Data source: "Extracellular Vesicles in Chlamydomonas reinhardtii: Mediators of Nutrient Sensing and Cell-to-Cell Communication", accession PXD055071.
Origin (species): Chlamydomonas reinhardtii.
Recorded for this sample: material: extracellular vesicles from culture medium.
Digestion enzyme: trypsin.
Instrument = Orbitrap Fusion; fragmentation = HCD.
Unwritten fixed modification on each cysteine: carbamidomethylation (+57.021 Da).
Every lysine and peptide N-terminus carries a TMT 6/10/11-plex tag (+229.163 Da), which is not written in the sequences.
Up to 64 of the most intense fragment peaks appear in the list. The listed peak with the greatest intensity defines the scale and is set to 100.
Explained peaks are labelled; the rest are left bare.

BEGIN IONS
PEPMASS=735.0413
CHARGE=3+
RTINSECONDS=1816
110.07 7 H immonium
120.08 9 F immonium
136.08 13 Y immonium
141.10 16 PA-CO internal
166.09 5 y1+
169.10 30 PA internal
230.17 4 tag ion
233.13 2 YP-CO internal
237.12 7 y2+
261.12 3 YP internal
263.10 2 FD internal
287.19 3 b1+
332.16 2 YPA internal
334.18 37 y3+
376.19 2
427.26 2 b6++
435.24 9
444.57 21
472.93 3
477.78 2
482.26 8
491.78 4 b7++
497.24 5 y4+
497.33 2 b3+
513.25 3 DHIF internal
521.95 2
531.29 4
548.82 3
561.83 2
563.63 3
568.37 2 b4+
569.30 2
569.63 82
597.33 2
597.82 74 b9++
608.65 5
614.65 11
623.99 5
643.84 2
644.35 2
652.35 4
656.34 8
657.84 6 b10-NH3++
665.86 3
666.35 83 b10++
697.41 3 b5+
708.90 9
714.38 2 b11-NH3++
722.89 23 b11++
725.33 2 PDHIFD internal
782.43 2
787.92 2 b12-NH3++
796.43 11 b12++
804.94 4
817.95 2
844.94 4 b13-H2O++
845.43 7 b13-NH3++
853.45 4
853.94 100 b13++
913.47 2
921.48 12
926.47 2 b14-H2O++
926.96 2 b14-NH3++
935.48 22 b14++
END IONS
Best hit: GPLAEREPDHIFDYPAF
Match confidence: 99%
Mods: only the fixed ones; Elemental formula: C100[13C]4H148N23[15N]O29; Calculated mass: 2202.0949 Da; Mass error: +3.3 ppm; Intensity explained: 69%; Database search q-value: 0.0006; Source protein: Uncharacterized protein (CHLRE_09g388200v5, A8IZK3)